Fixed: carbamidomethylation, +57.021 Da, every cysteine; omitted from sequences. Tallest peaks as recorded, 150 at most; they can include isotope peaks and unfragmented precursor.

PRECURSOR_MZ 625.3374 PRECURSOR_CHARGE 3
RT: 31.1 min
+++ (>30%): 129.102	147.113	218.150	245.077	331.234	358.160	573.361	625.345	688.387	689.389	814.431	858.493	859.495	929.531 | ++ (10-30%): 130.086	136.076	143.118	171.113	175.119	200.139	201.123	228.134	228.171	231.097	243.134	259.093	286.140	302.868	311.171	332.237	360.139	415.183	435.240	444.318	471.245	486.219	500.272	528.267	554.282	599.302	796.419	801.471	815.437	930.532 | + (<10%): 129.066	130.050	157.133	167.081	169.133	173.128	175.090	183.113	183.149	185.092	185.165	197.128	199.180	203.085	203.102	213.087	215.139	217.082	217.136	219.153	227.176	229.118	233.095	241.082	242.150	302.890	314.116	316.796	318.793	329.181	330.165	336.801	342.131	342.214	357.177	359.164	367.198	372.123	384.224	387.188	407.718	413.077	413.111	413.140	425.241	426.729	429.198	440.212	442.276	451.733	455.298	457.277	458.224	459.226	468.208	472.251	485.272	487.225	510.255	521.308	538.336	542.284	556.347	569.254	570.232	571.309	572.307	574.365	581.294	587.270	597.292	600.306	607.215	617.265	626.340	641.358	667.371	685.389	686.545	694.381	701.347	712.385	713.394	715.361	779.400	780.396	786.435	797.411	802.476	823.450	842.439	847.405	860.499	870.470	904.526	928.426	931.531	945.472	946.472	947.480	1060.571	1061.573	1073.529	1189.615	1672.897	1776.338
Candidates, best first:
  VKNLTEEMAGLDEIIAK [confident]
Molecular formula: C81H140N20O28S
Calculated mass: 1872.9867 Da
Mass error: +2.0 ppm
Intensity explained: 73%
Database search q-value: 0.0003
Source protein: Myosin-6 (Myh6, Q02566)
Protein positions: 977-993
Organism: Mus musculus
Neutral mass: 1872.990 Da
Order not shown by the fragments: V1-K2
Peak annotations:
y1: 147.113
y2: 218.150
y3: 331.234
y4: 444.318
y5: 573.361
y6: 688.387
y7: 801.471
y8: 858.493
y9: 929.531
y10: 1060.571
y11: 1189.615
b2: 228.171
b3: 342.214
b4: 455.298
b5: 556.347
b6: 685.389
b7: 814.431
b7++: 407.718
b8: 945.472
b10: 1073.529
y1-H2O: 129.102
y1-NH3: 130.086
y2-H2O: 200.139
y2-NH3: 201.123
y13-H2O++: 701.347
b5-H2O: 538.336
b6-H2O: 667.371
b7-H2O: 796.419
b7-NH3: 797.411
b10-H2O++: 528.267
a7: 786.435
int. AG: 129.066
int. GL-CO: 143.118
int. GL: 171.113
int. MA-CO: 175.090
int. LT-H2O: 197.128
int. II-CO: 199.180
int. MA: 203.085
int. TE-CO: 203.102
int. TE-H2O: 213.087
int. LT: 215.139
int. DE-CO: 217.082
int. II: 227.176
int. NL: 228.134
int. LD: 229.118
int. TE: 231.097
int. EE-H2O: 241.082
int. AGL: 242.150
int. EI: 243.134
int. DE: 245.077
int. EE: 259.093
int. GLD: 286.140
int. NLT-H2O: 311.171
int. NLT: 329.181
int. TEE-H2O: 342.131
int. AGLD: 357.177
int. LDE: 358.160
int. TEE: 360.139
int. GLDE: 415.183
int. KNLT: 457.277
int. NLTE: 458.224
int. LDEI: 471.245
y2 isotope: 219.153
y3 isotope: 332.237
int. LDE isotope: 359.164
int. NLTE isotope: 459.226
int. LDEI isotope: 472.251
y5 isotope: 574.365
y6 isotope: 689.389
y7 isotope: 802.476
b7 isotope: 815.437
y8 isotope: 859.495
y8 2nd isotope: 860.499
y9 isotope: 930.532
y9 2nd isotope: 931.531
b8 isotope: 946.472
b8 2nd isotope: 947.480
y10 isotope: 1061.573

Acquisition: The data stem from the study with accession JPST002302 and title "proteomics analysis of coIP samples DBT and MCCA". The sample derives from Mus musculus. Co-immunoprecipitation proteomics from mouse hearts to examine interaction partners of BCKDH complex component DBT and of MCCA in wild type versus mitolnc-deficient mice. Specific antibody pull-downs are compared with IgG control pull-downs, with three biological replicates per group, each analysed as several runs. Experimental condition: genotype: wild type; treatment: IgG control pull-down. Digestion: trypsin. The peptide ions were fragmented by HCD; the mass spectrometer was Q Exactive.